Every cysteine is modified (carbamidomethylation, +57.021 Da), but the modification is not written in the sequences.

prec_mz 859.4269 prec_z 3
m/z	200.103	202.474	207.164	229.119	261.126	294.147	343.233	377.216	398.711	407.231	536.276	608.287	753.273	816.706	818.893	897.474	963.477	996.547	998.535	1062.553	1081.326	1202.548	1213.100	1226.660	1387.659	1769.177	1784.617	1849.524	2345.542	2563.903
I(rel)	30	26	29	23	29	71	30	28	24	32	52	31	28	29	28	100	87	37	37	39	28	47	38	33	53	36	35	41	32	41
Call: LDEFITHNMTLAQVNEAIELM(ox)K
Conf.: high
Source protein: Alcohol dehydrogenase 1 (LOC115566466, A0A671WN04) | Protein positions: 343-364 | Protein's organism: Sparus aurata | Precursor neutral mass: 2575.259 Da
Peak annotations:
b2+: 229.119
y2+: 294.147
y3-CH4SO+: 343.233
y3+: 407.231
y4+: 536.276
y8+: 963.477
y9+: 1062.553
b10+: 1202.548

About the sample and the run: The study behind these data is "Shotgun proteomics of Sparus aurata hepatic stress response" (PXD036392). Taxonomy: Sparus aurata. Conditions of this sample: material: liver; trial: overcrowding; time: 54 days. Protein digestion was performed with trypsin. The spectra were recorded on Q Exactive.